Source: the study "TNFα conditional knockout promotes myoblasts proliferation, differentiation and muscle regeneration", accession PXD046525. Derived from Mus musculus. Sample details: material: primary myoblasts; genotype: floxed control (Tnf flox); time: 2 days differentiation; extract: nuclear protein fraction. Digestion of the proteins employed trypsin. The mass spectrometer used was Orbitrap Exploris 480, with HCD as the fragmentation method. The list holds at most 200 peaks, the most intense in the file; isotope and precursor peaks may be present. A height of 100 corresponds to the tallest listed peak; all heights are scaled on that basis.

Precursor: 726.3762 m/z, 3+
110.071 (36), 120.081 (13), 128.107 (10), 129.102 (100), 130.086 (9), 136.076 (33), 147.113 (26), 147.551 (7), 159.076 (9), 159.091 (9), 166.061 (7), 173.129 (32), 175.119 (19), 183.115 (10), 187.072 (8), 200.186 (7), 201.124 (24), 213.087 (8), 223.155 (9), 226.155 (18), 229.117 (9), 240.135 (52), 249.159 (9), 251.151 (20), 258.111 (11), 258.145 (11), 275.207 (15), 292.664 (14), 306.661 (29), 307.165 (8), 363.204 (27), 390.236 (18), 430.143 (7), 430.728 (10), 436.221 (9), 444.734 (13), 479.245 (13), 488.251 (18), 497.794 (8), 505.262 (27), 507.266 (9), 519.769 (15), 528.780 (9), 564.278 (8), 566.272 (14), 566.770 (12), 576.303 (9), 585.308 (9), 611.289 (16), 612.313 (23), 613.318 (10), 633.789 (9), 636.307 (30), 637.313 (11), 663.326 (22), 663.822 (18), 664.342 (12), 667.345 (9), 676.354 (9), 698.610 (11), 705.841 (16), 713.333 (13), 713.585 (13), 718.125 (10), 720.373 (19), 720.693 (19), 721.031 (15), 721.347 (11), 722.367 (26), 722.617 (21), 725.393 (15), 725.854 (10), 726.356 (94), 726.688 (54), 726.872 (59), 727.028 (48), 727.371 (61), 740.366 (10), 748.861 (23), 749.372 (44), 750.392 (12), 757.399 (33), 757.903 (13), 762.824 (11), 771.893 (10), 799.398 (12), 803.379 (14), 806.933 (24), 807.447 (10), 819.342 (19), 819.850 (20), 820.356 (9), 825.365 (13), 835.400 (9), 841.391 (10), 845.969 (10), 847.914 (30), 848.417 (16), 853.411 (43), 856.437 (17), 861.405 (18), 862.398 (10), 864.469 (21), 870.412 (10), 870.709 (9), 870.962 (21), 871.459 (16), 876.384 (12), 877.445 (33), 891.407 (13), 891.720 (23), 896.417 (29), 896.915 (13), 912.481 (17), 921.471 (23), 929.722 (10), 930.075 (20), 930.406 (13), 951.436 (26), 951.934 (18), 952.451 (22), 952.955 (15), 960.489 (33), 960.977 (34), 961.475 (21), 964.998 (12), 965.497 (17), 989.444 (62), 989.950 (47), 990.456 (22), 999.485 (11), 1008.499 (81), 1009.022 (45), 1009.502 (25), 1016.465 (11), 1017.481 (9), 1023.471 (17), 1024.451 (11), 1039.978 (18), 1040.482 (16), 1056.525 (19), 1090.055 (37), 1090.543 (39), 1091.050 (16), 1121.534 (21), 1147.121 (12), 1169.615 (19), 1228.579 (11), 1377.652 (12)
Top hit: EKPKPTPDYLMQLMN(+0.98)DKK
Certainty: 0.99
Also possible: none in contention
Modified residues: deamidation on N15
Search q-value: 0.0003
Protein match: KH domain-containing RNA-binding protein QKI (Qki, Q9QYS9)
Protein positions: 9-26
Species: Mus musculus
Residues the ladder does not order: E1-K2, P3-K4, P7-Y9
Fragment matches: 147.113 is y(1); 275.207 is y(2); 390.236 is y(3); 505.262 is y(4); 636.307 is y(5); 749.372 is y(6); 877.445 is y(7); 1008.499 is y(8); 748.861 is y(12)^2; 799.398 is y(13)^2; 847.914 is y(14)^2; 960.489 is y(16)^2; 258.145 is b(2); 1056.525 is b(9); 528.780 is b(9)^2; 1169.615 is b(10); 585.308 is b(10)^2; 129.102 is y(1)-H2O; 130.086 is y(1)-NH3; 240.135 is b(2)-H2O; 519.769 is b(9)-H2O^2; 576.303 is b(10)-H2O^2; 720.373 is parent-H2O^3; 720.693 is parent-NH3^3; 136.076 is immonium Y; 637.313 is y(5) iso1; 721.031 is parent-NH3^3 iso1; 848.417 is y(14)^2 iso1; 1009.502 is y(8) iso1